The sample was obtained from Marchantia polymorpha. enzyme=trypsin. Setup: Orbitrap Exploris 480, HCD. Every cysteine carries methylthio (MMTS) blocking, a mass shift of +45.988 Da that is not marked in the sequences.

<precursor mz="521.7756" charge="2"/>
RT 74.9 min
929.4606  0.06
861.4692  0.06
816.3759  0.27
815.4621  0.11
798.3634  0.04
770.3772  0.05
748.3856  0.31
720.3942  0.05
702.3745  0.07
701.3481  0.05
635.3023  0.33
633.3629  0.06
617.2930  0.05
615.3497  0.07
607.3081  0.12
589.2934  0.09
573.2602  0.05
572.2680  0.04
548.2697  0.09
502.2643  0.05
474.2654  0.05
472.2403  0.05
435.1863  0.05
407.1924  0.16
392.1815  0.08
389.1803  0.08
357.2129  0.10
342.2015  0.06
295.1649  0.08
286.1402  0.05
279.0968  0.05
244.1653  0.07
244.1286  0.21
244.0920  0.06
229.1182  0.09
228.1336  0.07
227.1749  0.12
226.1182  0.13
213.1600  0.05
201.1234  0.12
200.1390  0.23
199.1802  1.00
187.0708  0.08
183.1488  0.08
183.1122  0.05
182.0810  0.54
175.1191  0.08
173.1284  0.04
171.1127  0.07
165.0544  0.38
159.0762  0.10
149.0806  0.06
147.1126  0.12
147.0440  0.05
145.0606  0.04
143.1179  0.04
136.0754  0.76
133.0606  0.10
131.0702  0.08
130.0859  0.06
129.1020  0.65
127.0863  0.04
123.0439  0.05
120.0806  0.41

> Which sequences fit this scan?
LIDKYDLY (0.99)

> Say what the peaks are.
{"136.0754": "Y immonium", "182.0810": "y1", "199.1802": "a2", "201.1234": "int(ID-CO)", "227.1749": "b2", "229.1182": "int(ID)", "244.1286": "int(DK)", "279.0968": "int(YD)", "295.1649": "y2", "342.2015": "b3", "357.2129": "int(IDK)", "392.1815": "y3-H2O", "407.1924": "int(DKY)", "573.2602": "y4", "615.3497": "b5-H2O", "633.3629": "b5", "701.3481": "y5", "720.3942": "a6", "748.3856": "b6", "798.3634": "y6-H2O", "816.3759": "y6", "861.4692": "b7", "929.4606": "y7"}

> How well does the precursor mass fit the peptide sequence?
The error is -1.5 ppm relative to the theoretical m/z of 521.7764.

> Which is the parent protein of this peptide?
Sucrose-phosphate synthase (Mp_3g02650, A0AAF6AWS0), residues 569 to 576; it is shared, with other genes numbering 1.

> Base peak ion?
m/z 199.1802 = a2; the first 2 residues (LI), charge 1+, minus CO.

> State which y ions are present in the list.
y1, y2, y4, y5, y6 and y7.